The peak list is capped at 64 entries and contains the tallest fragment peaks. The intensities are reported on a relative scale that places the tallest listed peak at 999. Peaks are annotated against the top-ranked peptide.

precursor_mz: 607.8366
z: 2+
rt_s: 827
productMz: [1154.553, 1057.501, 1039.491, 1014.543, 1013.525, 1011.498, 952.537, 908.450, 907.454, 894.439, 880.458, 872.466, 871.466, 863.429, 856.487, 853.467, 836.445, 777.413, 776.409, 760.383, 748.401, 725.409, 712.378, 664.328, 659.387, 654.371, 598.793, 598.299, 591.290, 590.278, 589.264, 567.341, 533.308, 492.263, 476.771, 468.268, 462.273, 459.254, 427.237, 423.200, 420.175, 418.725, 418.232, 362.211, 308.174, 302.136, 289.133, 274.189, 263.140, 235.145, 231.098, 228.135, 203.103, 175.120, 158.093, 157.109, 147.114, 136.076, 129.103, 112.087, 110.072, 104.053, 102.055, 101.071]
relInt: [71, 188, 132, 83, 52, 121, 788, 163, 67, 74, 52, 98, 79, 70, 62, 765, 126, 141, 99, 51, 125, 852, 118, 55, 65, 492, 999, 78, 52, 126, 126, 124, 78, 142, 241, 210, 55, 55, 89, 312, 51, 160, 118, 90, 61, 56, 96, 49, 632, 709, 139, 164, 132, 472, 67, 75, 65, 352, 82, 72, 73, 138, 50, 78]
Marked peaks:
ion	m/z
y1	175.120
y2	274.189
y4	468.268
y5	567.341
y6	654.371
y7	725.409
y8	853.467
y8++	427.237
y9	952.537
y9++	476.771
b2	263.140
b3	362.211
y1-H2O	157.109
y1-NH3	158.093
y8-NH3	836.445
y8-H2O++	418.232
y8-NH3++	418.725
a2	235.145
VQ internal	228.135
Imm-Q	101.071
Imm-H	110.072
Imm-R-NH3	112.087
Imm-Y	136.076
Top candidate: YVVQASVGHVR (0.99)
Modified residues: none
Precursor error: +1.6 ppm
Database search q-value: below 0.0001
Taxon: Nitratidesulfovibrio vulgaris
Order taken from the database: Y1-V2, G8-H9

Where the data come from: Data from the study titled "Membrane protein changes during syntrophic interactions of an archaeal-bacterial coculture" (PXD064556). The study's record names Nitratidesulfovibrio vulgaris str. Hildenborough and Methanococcus maripaludis S2. Experimental condition: material: whole cells; medium: CCMA medium, anaerobic, 37 °C; time: stationary phase. enzyme=trypsin. Data were collected with HCD fragmentation on Orbitrap Exploris 480.